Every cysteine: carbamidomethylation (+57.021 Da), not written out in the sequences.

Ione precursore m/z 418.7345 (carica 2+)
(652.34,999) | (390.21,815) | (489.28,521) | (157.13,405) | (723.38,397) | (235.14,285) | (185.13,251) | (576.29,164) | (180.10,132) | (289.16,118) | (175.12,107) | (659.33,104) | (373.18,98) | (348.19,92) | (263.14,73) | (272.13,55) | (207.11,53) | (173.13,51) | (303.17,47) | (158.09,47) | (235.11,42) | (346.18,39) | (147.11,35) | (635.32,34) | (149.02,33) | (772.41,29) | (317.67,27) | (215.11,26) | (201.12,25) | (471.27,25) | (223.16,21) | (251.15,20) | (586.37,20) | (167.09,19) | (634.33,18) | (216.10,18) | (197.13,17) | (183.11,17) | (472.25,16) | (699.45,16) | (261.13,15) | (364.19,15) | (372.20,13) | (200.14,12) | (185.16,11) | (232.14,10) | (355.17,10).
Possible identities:
- LAYVTGGR - 99%
Modified residues: none
Molecular formula: C37H61N11O11
Error: -0.9 ppm
Intensity explained: 86%
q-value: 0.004
Protein match: Small ribosomal subunit protein eS4 (rps-4, Q9N3X2)
Precursor neutral mass: 835.454 Da
Residues whose order the peaks leave open: none
Fragment ions:
- y(1), 175.12
- y(2), 232.14
- y(3), 289.16
- y(4), 390.21
- y(5), 489.28
- y(6), 652.34
- y(7), 723.38
- b(2), 185.13
- b(3), 348.19
- y(1)-17, 158.09
- y(2)-17, 215.11
- y(3)-17, 272.13
- y(4)-18, 372.20
- y(4)-17, 373.18
- y(5)-18, 471.27
- y(5)-17, 472.25
- y(6)-18, 634.33
- y(6)-17, 635.32
- y(6)-18^2, 317.67
- a(2), 157.13
- int VT-28, 173.13
- int VT-18, 183.11
- int VT, 201.12
- int AY-28, 207.11
- int TGG, 216.10
- int AY, 235.11
- int YV-28, 235.14
- int YV, 263.14
- int YVT, 364.19

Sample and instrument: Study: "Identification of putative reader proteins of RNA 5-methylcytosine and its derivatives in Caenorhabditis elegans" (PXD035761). The analysed material came from Caenorhabditis elegans. Sample conditions: material: whole worm lysate, RNA bait pulldown; time: gravid adult; medium: NGM plates with E. coli HB101. Protease for the digest: trypsin. The instrument was Q Exactive. Processing: isotope clusters collapsed and converted to charge 1; other peaks left as measured.